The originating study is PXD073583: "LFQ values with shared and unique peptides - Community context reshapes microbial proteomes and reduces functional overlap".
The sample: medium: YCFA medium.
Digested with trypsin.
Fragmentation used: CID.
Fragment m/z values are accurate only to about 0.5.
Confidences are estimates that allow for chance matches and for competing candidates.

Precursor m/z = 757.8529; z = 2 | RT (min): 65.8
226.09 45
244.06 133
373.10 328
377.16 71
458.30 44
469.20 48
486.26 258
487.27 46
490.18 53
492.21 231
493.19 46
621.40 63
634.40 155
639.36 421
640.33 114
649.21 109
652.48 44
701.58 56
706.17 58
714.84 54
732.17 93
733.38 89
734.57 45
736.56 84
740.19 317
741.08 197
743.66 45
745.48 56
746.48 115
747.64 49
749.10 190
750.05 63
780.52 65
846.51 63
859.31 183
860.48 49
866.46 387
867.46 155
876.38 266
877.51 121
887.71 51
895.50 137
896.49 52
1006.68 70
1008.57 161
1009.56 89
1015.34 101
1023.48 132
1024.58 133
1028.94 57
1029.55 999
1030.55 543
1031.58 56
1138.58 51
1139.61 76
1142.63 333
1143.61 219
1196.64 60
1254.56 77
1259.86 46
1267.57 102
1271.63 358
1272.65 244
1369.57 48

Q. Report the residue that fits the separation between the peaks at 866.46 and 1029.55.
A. The difference is 163.09, which corresponds to tyrosine (Y), residue mass 163.06.

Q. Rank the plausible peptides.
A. NEEIYNIFDTEK
Confidence: firm
Alternative assignments: none in contention

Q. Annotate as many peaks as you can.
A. 1029.55 y8, 1030.55 y8 13C, 639.36 y5, 866.46 y7, 1271.63 y10, 1142.63 y9, 373.10 b3, 876.38 b7, 486.26 b4, 1272.65 y10 13C, 492.21 y4, 1143.61 y9 13C, 749.10 p-H2O²⁺, 859.31 b7-NH3, 867.46 y7 13C, 244.06 b2, 1023.48 b8, 877.51 b7 13C, 640.33 y5 13C, 649.21 b5, 1254.56 y10-NH3, 377.16 y3, 1138.58 b9, 860.48 b7-NH3 13C, 469.20 b4-NH3, 487.27 b4 13C, 493.19 y4 13C, 226.09 b2-H2O, 458.30 a4